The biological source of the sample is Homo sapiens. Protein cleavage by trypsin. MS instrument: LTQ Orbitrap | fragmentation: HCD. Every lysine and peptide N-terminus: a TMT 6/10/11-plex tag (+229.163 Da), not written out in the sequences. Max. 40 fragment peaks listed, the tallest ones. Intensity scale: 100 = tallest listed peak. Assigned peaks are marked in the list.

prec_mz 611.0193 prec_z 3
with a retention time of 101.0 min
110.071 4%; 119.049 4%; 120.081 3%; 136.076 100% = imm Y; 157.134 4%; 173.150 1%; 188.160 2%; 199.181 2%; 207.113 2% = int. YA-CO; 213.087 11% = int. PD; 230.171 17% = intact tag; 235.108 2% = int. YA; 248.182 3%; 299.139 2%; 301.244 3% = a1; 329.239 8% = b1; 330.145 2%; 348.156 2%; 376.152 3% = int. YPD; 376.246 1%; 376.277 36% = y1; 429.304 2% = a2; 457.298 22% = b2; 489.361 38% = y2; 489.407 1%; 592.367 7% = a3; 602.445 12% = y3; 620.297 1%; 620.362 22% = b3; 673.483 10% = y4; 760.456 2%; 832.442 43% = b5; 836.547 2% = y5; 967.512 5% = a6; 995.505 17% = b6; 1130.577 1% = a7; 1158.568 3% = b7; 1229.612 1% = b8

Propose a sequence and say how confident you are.
* VQYPDYYAIIK [99%]

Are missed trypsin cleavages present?
No missed cleavages.

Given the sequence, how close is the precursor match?
theoretical_mz=611.0184; error=+1.5 ppm.

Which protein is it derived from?
Protein polybromo-1 (PBRM1, Q86U86), residues 215 to 225.